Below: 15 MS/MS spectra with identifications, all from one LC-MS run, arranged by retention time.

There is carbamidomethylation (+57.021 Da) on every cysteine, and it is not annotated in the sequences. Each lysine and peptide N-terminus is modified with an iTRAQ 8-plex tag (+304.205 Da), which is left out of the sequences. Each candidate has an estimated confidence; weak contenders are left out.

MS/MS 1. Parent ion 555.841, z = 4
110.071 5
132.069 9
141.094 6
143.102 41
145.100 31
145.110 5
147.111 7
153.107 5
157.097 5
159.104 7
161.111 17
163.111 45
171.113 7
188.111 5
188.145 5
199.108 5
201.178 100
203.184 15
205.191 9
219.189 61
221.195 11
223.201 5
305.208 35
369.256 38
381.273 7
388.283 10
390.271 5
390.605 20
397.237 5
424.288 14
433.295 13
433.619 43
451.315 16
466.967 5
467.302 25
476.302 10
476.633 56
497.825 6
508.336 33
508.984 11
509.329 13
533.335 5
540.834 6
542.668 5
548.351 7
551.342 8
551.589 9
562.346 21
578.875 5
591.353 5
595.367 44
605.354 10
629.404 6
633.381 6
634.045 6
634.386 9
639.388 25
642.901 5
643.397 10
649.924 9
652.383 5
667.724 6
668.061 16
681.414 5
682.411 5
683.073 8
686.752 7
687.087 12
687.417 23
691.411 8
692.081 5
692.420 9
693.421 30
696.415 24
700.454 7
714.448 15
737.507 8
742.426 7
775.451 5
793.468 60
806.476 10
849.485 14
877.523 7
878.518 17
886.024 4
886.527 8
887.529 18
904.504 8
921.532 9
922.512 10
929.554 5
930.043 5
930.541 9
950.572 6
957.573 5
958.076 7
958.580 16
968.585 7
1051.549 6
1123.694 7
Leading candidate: KKEEPTSGK (prob. 99%)
Elemental formula: C70[13C]28H170N24[15N]4O28 | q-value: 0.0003
Peaks accounted for: whole tag 305.208; b1^2+ 369.256; b2^3+ 390.605; y5^2+ 397.237; b3^3+ 433.619; y1 451.315; b4^3+ 476.633; y2 508.336; b5^3+ 508.984; b6^3+ 542.668; prec-18^4+ 551.342; prec-17^4+ 551.589; y3 595.367; b3^2+ 649.924; y4 696.415; b4^2+ 714.448; b1 737.507; y8^2+ 742.426; y5-18 775.451; y5 793.468; y6-18 904.504; y6 922.512; y7 1051.549

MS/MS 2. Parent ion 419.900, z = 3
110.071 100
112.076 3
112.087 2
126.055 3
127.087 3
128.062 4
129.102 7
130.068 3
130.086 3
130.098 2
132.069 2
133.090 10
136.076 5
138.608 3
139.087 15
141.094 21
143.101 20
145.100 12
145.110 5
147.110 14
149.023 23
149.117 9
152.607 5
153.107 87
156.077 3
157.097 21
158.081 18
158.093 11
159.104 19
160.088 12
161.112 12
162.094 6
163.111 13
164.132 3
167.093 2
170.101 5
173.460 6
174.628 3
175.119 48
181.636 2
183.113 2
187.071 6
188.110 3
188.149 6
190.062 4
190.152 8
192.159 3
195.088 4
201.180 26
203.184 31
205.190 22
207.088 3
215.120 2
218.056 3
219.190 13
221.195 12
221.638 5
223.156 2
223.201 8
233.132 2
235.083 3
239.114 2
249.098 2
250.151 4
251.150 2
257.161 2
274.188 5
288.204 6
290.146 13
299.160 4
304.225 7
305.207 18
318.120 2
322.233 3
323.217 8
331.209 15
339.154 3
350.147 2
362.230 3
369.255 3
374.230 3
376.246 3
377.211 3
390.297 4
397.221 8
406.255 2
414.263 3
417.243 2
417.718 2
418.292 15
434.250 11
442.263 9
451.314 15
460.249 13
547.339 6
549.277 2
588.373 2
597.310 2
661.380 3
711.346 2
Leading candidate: IENHEGVR (prob. 99%)
Elemental formula: C46[13C]7H88N17[15N]O17 | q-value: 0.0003
Peaks accounted for: immonium H 110.071; immonium R-17 112.087; y1-17 158.093; y1 175.119; y2-17 257.161; y2 274.188; y5^2+ 299.160; y3 331.209; a1 390.297; b1 418.292; y4 460.249; b2 547.339; y5 597.310; b3 661.380; y6 711.346

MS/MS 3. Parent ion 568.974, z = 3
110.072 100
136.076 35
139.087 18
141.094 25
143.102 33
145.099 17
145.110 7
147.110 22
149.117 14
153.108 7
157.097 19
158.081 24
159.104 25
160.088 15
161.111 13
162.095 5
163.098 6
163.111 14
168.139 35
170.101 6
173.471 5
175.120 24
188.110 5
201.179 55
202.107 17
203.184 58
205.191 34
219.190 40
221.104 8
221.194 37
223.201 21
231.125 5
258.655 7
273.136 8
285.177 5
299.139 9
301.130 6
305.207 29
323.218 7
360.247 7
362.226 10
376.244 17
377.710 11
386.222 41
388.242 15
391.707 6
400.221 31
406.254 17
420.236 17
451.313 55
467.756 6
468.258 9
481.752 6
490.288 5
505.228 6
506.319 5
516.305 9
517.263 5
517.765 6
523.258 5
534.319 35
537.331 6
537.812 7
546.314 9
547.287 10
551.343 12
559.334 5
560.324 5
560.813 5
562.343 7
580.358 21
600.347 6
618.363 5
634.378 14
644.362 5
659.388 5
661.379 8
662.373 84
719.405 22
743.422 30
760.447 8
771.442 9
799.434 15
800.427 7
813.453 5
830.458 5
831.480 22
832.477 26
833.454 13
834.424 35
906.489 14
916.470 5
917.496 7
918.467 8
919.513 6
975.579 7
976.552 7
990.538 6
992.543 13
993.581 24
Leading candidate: TQQHYYEK (prob. 99%)
Elemental formula: C63[13C]14H117N19[15N]2O22 | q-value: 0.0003
Peaks accounted for: immonium H 110.072; immonium Y 136.076; b4-17^2+ 391.707; b4^2+ 400.221; b1 406.254; y1 451.313; b5^2+ 481.752; a2 506.319; b2-18 516.305; b2 534.319; y2-18 562.343; y2 580.358; a3 634.378; b3-18 644.362; b3 662.373; y3 743.422; a4 771.442; b4 799.434; y4 906.489

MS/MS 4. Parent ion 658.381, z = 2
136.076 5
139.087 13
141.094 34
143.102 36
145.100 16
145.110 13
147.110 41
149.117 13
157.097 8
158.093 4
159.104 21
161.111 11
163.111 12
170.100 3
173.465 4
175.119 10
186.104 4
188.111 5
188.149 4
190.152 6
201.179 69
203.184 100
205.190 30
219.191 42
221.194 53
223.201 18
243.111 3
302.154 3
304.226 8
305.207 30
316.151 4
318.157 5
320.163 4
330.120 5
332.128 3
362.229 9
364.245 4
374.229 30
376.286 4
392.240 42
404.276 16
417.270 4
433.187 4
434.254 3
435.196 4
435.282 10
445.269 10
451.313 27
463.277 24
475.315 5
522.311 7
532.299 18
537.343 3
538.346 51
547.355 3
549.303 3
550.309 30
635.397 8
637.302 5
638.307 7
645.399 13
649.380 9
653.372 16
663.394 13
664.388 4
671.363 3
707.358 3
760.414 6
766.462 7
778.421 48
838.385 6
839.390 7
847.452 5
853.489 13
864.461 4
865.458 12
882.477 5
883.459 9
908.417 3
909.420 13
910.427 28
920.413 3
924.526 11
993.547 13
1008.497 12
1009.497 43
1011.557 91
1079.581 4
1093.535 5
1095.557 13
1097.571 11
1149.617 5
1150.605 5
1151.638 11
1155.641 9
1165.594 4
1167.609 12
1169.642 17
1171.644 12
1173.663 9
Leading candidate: SASLDSK (prob. 90%)
Elemental formula: C42[13C]14H98N14[15N]2O19
Peaks accounted for: int(SLD) 316.151; a1 364.245; b1 392.240; a2 435.282; b2-18 445.269; y1 451.313; b2 463.277; a3 522.311; b3-18 532.299; y2 538.346; b3 550.309; a4 635.397; prec-18^2+ 649.380; y3 653.372; b4 663.394; b5-18 760.414; y4 766.462; b5 778.421; y5 853.489; b6 865.458; y6 924.526

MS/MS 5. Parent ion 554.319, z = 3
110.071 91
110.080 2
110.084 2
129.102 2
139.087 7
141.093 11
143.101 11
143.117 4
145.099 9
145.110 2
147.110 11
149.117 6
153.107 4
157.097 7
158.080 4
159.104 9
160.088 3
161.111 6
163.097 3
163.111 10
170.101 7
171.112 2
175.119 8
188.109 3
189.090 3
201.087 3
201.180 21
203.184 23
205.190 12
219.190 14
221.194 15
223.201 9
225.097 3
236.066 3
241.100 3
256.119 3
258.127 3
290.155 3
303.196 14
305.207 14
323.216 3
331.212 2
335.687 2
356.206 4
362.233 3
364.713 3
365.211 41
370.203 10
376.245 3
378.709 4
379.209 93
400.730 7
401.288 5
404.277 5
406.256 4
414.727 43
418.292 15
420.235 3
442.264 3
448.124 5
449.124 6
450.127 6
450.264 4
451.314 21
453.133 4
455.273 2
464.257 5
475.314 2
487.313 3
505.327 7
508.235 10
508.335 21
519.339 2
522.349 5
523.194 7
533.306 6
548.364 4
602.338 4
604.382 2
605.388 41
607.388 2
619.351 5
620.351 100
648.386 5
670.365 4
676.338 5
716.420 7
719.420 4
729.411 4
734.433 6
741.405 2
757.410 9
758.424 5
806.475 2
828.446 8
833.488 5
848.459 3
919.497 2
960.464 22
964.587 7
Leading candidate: LSDHAVEPGK (prob. 99%)
Elemental formula: C59[13C]14H121N19[15N]2O22 | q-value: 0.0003
Peaks accounted for: immonium H 110.071; int(AV-28) 143.117; int(AV) 171.112; y3^2+ 303.196; b4-18^2+ 370.203; b4^2+ 379.209; b5^2+ 414.727; b1 418.292; y1 451.314; b6^2+ 464.257; b2-18 487.313; b2 505.327; y2 508.335; b3-18 602.338; y3 605.388; b3 620.351; y4-18 716.420; a4 729.411; y4 734.433; b4 757.410; b5 828.446; y5 833.488

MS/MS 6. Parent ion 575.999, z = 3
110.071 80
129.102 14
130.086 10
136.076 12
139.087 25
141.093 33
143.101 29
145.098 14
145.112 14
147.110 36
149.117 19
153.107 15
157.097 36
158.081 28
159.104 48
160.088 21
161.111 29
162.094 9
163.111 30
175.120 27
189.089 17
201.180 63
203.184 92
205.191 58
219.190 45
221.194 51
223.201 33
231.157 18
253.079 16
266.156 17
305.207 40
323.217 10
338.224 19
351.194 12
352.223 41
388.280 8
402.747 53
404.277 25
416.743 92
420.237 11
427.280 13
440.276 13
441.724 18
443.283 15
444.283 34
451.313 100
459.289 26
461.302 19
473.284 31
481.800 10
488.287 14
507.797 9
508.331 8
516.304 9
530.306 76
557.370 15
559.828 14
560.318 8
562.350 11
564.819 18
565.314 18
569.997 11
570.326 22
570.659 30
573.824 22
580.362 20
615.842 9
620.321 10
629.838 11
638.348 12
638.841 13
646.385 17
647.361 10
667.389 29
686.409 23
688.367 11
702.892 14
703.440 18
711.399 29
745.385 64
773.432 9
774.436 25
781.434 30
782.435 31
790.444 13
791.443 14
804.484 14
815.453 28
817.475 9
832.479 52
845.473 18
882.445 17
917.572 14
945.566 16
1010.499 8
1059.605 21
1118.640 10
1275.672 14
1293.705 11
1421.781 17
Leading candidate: RIEELNSEK (prob. 99%)
Elemental formula: C60[13C]14H128N20[15N]2O24 | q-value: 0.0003
Peaks accounted for: b1^2+ 231.157; b3^2+ 352.223; b4^2+ 416.743; y1 451.313; b5^2+ 473.284; b6^2+ 530.306; b2-17 557.370; y2-18 562.350; b7-18^2+ 564.819; b7-17^2+ 565.314; prec-18^3+ 569.997; prec-17^3+ 570.326; prec-17^3+ iso1 570.659; b7^2+ 573.824; y2 580.362; b8-17^2+ 629.838; b8^2+ 638.348; y3 667.389; b3-17 686.409; b3 703.440; y4 781.434; a4 804.484; b4-17 815.453; b4 832.479; a5 917.572; b5 945.566; b6 1059.605; b8 1275.672

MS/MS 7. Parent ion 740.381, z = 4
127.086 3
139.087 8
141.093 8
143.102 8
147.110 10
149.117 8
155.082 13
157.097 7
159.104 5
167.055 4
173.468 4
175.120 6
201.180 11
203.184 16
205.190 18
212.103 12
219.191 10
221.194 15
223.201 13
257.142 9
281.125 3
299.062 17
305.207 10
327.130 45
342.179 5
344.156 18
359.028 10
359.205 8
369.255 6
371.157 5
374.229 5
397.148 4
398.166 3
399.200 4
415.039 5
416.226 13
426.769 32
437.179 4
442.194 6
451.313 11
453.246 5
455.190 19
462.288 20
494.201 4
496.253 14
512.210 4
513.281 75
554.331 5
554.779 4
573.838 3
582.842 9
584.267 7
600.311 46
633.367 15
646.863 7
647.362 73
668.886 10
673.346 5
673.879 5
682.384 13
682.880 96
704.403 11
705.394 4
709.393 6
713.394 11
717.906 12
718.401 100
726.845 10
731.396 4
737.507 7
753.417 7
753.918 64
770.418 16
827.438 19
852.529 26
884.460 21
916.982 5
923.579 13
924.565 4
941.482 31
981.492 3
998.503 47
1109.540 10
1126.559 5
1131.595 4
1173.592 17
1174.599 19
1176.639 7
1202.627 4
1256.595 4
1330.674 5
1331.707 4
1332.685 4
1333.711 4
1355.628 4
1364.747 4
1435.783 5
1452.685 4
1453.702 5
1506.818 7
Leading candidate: KDAPSGEAAAPGGDQGGGGGLSPGPSR (prob. 99%)
Elemental formula: C109[13C]14H200N38[15N]2O44 | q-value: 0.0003
Peaks accounted for: int(PG-28) 127.086; int(PG) 155.082; y1 175.120; int(PGG) 212.103; y5^2+ 257.142; int(PGGD) 327.130; y3-17 342.179; y3 359.205; b1^2+ 369.255; int(DAPS) 371.157; y4-17 399.200; y4 416.226; b2^2+ 426.769; int(PSGEA) 442.194; int(PGGDQ) 455.190; b3^2+ 462.288; y5-17 496.253; int(PGGDQG) 512.210; y5 513.281; b5^2+ 554.331; y13-18^2+ 554.779; b6-18^2+ 573.838; b6^2+ 582.842; y6 600.311; b7^2+ 647.362; b8-18^2+ 673.879; b8^2+ 682.880; b9-18^2+ 709.393; y7 713.394; b9^2+ 718.401; y17^2+ 726.845; b1 737.507; b10^2+ 753.918; y8 770.418; y9 827.438; b2 852.529; y10 884.460; b14^2+ 916.982; b3 923.579; y11 941.482; y12-17 981.492; y12 998.503; y13-17 1109.540; y13 1126.559; y16 1355.628; b8 1364.747; b9 1435.783; y17 1452.685; b10 1506.818

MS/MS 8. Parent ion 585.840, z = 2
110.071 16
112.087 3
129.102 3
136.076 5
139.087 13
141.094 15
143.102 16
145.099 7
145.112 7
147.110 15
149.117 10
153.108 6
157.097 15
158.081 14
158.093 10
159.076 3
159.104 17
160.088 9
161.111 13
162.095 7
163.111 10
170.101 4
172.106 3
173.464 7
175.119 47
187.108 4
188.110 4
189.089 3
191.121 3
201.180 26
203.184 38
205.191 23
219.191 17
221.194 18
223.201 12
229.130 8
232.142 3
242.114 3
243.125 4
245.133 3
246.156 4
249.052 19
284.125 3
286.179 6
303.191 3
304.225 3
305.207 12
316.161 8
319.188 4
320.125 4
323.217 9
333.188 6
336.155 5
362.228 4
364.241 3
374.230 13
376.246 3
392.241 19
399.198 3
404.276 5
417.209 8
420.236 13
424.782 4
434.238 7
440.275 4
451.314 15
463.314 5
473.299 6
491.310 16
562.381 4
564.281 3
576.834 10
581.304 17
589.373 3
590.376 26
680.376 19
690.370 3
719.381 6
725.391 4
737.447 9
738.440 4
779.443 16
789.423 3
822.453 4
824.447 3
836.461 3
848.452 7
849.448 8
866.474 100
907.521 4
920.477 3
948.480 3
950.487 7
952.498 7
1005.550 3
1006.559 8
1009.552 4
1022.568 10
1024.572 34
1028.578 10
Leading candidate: SVVFTSAR (prob. 99%)
Elemental formula: C45[13C]7H87N14[15N]O15 | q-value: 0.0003
Peaks accounted for: immonium R-17 112.087; y1-17 158.093; y1 175.119; y2-17 229.130; y2 246.156; y3-17 316.161; y3 333.188; int(FTS) 336.155; b1 392.241; y4-17 417.209; y4 434.238; a2 463.314; b2-18 473.299; b2 491.310; a3 562.381; y5-17 564.281; prec-18^2+ 576.834; y5 581.304; b3 590.376; y6 680.376; b4 737.447; y7 779.443; b6-18 907.521

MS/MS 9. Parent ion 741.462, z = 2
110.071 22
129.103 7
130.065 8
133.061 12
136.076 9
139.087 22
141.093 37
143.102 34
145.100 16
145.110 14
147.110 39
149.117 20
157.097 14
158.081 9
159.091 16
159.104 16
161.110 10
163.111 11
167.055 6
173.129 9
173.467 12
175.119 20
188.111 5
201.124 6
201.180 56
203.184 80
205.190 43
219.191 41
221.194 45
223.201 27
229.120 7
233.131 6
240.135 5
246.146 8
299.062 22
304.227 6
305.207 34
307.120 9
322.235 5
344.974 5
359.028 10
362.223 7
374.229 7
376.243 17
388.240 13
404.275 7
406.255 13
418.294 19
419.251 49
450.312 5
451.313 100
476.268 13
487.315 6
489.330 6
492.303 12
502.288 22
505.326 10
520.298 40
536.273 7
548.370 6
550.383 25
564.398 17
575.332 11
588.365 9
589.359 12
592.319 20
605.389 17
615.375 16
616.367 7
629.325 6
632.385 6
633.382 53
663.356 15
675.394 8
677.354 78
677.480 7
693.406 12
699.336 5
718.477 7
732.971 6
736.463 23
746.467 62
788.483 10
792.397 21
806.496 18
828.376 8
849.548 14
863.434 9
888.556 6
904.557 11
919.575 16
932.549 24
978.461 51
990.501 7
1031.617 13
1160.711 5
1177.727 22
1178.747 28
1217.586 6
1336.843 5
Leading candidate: NTILWVK (prob. 99%)
Elemental formula: C56[13C]14H116N16[15N]2O16 | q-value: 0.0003
Peaks accounted for: immonium W 159.091; b1 419.251; y1 451.313; a2 492.303; b2-18 502.288; b2 520.298; y2 550.383; a3 605.389; b3-18 615.375; b3-17 616.367; b3 633.382; y3 736.463; b4 746.467; y4 849.548; b5 932.549; b6 1031.617

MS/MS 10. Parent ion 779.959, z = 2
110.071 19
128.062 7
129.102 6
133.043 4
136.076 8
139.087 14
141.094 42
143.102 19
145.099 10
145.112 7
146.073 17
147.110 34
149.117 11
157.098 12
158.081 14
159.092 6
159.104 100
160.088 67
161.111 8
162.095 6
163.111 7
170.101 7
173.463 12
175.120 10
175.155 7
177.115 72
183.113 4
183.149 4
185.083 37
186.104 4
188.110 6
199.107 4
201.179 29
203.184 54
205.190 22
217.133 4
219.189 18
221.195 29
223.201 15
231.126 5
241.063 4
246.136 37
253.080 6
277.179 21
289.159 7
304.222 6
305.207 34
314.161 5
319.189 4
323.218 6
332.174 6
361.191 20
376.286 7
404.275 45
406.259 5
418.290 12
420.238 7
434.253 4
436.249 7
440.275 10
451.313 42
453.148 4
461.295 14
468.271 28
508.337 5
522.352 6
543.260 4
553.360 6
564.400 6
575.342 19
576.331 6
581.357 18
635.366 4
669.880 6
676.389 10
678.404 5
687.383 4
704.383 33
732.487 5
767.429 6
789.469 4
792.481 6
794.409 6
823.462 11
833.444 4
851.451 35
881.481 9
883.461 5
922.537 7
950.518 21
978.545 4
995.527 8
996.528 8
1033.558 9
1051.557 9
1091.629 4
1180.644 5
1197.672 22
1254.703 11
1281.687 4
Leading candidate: YLWNNIK (prob. 90%)
Elemental formula: C60[13C]14H115N17[15N]2O17 | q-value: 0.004
Peaks accounted for: immonium Y 136.076; immonium W 159.092; a1 440.275; y1 451.313; b1 468.271; a2 553.360; y2 564.400; b2 581.357; b3 767.429; y4 792.481; b4 881.481; y5 978.545; b5 995.527; b5 iso1 996.528; y6 1091.629

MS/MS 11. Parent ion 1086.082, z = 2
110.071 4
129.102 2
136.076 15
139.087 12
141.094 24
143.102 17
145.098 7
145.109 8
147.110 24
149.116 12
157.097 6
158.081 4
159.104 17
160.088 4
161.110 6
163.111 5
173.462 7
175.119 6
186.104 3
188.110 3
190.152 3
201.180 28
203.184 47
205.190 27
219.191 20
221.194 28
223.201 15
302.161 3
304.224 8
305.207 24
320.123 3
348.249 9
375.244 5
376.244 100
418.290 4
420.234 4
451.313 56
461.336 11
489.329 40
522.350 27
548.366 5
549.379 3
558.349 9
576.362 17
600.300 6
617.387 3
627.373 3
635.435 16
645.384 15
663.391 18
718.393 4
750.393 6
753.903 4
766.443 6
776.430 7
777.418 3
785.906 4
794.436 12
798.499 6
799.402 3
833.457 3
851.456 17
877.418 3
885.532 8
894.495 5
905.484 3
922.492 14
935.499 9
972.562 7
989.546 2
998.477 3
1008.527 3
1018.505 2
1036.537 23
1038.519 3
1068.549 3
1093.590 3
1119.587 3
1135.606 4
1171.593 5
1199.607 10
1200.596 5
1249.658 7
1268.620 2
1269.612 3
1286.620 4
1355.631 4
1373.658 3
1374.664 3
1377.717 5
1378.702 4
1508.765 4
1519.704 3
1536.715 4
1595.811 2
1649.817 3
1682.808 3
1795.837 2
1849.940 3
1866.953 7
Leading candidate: ALSSMGANYSSYLAK (prob. 99%)
Elemental formula: C82[13C]14H155N23[15N]2O29S | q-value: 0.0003
Peaks accounted for: immonium Y 136.076; a1 348.249; b1 376.244; y1 451.313; a2 461.336; b2 489.329; y2 522.350; a3 548.366; b3-18 558.349; b3 576.362; y3 635.435; b4-18 645.384; b4 663.391; a5 766.443; b5-18 776.430; b5 794.436; y4 798.499; b6-18 833.457; b6 851.456; y5 885.532; a7 894.495; b7 922.492; y6 972.562; b8-18 1018.505; b8 1036.537; y7 1135.606; a9 1171.593; b9 1199.607; y8 1249.658; b10-18 1268.620; b10-17 1269.612; b10 1286.620; b11-18 1355.631; b11 1373.658; b11 iso1 1374.664; y10 1377.717; y11 1508.765; b12-17 1519.704; b12 1536.715; y12 1595.811; b13 1649.817; y13 1682.808

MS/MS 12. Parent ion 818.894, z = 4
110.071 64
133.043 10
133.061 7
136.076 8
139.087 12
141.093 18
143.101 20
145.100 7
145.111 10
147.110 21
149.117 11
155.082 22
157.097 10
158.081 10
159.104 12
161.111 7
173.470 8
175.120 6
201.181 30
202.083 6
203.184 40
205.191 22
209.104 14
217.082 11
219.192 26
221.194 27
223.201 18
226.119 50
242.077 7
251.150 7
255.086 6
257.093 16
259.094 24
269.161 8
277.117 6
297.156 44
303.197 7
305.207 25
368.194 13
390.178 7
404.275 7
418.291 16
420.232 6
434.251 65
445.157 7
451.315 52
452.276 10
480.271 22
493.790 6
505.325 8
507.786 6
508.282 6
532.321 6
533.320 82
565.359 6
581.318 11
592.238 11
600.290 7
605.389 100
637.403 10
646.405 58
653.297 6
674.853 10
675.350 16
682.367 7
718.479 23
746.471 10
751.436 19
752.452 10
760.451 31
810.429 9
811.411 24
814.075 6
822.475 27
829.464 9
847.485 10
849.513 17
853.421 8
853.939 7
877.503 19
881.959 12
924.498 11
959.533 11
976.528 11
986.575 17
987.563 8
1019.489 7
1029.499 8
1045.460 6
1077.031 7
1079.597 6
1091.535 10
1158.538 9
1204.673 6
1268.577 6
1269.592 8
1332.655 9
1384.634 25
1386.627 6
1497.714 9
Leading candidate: EVINSEDGSDCGGTDVEFAHMLPGK (prob. 99%)
Elemental formula: C124[13C]14H218N36[15N]2O49S2 | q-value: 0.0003
Peaks accounted for: immonium H 110.071; immonium C(cam) 133.043; y3^2+ 303.197; b1 434.251; y1 451.315; y6^2+ 493.790; a2 505.325; b2 533.320; y3 605.389; b3 646.405; y4 718.479; b4 760.451; b5-18 829.464; b5 847.485; y5 849.513; y14^2+ 881.959; b6 976.528; y6 986.575; y16^2+ 1019.489; b7 1091.535; y8 1204.673
Likely interfering peptide: FETEISEEDIHANWK (3+), giving b2 581.318; b3 682.367; y3 751.436; b4 811.411; y4 822.475; b5 924.498; y5 959.533; b9 1384.634; b10 1497.714

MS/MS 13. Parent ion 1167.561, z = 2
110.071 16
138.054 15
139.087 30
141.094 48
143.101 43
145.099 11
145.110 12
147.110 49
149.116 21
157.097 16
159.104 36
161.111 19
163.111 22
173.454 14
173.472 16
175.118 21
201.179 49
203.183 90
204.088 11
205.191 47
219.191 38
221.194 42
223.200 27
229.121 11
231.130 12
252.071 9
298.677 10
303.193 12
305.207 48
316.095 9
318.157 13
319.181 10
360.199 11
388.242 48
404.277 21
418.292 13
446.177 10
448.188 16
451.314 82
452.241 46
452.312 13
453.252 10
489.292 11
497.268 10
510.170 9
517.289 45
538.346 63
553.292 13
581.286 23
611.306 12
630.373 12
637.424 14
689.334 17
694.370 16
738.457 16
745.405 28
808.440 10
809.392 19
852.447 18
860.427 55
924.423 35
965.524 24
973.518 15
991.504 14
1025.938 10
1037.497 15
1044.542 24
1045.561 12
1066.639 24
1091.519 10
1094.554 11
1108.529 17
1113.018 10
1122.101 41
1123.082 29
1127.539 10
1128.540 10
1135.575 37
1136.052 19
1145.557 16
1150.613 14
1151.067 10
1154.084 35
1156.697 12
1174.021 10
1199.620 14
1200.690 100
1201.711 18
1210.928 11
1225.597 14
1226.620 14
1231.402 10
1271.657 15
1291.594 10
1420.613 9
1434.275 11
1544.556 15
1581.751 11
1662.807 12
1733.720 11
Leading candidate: M[Oxidation]EGDLNEMEIQLNHANR (prob. 90%)
Elemental formula: C88[13C]7H156N29[15N]O34S2 | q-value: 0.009
Peaks accounted for: immonium H 110.071; y1 175.118; y3 360.199; b1 452.241; b2-64 517.289; a2 553.292; b2 581.286; y5 611.306; b4-64 689.334; y7 852.447; y8 965.524; b7-18 1091.519; y9 1094.554; y10 1225.597; y13 1581.751

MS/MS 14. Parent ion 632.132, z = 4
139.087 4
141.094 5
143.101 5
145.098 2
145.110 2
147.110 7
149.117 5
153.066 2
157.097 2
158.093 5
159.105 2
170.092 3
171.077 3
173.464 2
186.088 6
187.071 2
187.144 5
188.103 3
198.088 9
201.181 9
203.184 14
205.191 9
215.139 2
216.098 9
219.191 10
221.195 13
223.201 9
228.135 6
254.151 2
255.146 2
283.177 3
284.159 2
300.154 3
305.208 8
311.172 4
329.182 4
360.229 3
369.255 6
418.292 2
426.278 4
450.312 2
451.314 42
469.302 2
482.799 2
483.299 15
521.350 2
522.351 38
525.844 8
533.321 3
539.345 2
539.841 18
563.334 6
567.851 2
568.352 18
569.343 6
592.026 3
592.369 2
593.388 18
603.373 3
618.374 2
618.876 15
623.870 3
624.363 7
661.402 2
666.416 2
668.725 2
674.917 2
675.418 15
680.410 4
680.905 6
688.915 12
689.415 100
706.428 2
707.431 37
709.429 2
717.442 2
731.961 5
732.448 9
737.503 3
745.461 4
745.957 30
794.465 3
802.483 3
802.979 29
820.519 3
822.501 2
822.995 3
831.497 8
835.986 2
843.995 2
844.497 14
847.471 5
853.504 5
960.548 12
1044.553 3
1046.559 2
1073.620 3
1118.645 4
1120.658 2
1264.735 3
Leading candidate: KNNLGELINTLNAAK (prob. 99%)
Elemental formula: C90[13C]21H193N30[15N]3O32 | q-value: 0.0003
Peaks accounted for: int(NA-28) 158.093; int(NA) 186.088; int(GE) 187.071; int(TL-28) 187.144; int(NT-28) 188.103; int(NT-18) 198.088; int(TL) 215.139; int(NT) 216.098; int(NL) 228.135; int(LGE) 300.154; whole tag 305.208; int(INT-18) 311.172; int(INT) 329.182; b1^2+ 369.255; b2^2+ 426.278; y1 451.314; b3^2+ 483.299; y2 522.351; b4^2+ 539.841; b5^2+ 568.352; y3 593.388; b6-18^2+ 623.870; b6-17^2+ 624.363; b7-18^2+ 680.410; b7-17^2+ 680.905; b7^2+ 689.415; y4 707.431; b1 737.503; b8^2+ 745.957; b9-17^2+ 794.465; b9^2+ 802.979; y5 820.519; b10-18^2+ 844.497; b10^2+ 853.504; b6 1264.735

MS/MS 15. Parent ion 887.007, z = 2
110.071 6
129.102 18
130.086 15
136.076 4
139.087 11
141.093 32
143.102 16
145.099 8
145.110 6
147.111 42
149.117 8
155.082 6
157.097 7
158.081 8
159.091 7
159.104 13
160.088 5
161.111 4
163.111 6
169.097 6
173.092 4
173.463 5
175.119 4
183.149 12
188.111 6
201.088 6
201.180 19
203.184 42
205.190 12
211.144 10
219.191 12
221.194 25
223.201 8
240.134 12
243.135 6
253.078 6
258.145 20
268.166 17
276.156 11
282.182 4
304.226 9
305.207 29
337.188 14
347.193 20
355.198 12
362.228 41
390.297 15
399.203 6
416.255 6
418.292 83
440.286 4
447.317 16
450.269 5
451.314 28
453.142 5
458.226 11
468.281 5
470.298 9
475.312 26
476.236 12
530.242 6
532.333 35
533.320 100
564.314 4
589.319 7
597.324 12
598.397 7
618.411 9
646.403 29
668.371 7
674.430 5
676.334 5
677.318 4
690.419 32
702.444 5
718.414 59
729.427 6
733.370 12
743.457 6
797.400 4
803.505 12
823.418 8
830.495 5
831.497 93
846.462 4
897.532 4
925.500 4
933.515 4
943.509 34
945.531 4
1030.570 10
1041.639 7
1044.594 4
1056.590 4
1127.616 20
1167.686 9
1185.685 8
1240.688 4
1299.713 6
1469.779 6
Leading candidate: LDLPPGFMFK (prob. 99%)
Elemental formula: C71[13C]14H133N17[15N]2O19S | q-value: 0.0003
Peaks accounted for: a1 390.297; int(PPGF) 399.203; b1 418.292; y1 451.314; int(PPGFM) 530.242; b2 533.320; y7^2+ 564.314; y2 598.397; a3 618.411; b3 646.403; y3 729.427; b4 743.457; b6 897.532; y5 933.515; y6 1030.570; b7 1044.594; y7 1127.616; y8 1240.688

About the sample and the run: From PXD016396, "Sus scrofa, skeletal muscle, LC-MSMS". The sample material stems from Sus scrofa domesticus. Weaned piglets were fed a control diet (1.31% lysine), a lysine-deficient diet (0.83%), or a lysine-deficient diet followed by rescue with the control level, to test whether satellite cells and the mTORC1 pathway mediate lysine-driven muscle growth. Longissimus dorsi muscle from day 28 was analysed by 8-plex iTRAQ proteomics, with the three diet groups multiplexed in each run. Muscle lysed in SDS/urea buffer with PMSF, reduced with TCEP, alkylated with iodoacetamide, trypsin digested, iTRAQ 8-plex labelled, pooled and fractionated; nano-LC-MS/MS on an Orbitrap instrument. Recorded for this sample: run type: fraction series; strain: Duroc x Landrace x Large White crossbred; material: longissimus dorsi skeletal muscle; multiplexed diets: control (1.31% lysine), lysine deficiency (0.83% lysine), lysine rescue, pooled reference; fraction: 8. Proteins were cut into peptides with trypsin. Spectra were acquired by HCD fragmentation; the instrument was Orbitrap Fusion.